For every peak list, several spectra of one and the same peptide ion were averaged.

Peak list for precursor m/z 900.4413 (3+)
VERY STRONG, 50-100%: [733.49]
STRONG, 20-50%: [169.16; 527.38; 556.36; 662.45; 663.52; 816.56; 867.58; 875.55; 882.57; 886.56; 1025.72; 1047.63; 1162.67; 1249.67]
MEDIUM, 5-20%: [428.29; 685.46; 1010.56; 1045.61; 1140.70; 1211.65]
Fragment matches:
mz,ion
169.16,b2-NH3
556.36,b6
662.45,y6
663.52,y6 isotope
733.49,y7
816.56,b8
1010.56,b21-H2O²⁺
1047.63,y11
1162.67,y12
1249.67,y13 or b12
Best hit: KGDGVVLFNFGDSNSDTGGVAAVM[Oxidation]GIR
Confidence in the match: 90%
Matched intensity: 59%
Cleavages seen: 6 of 26
Order taken from the database: K1-V6, L7-F8, N9-S15, T17-V20, A22-R27

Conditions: The analysed material came from Zea mays. For these spectra the fragmentation method was HCD. Fragment m/z values are accurate only to about 0.5.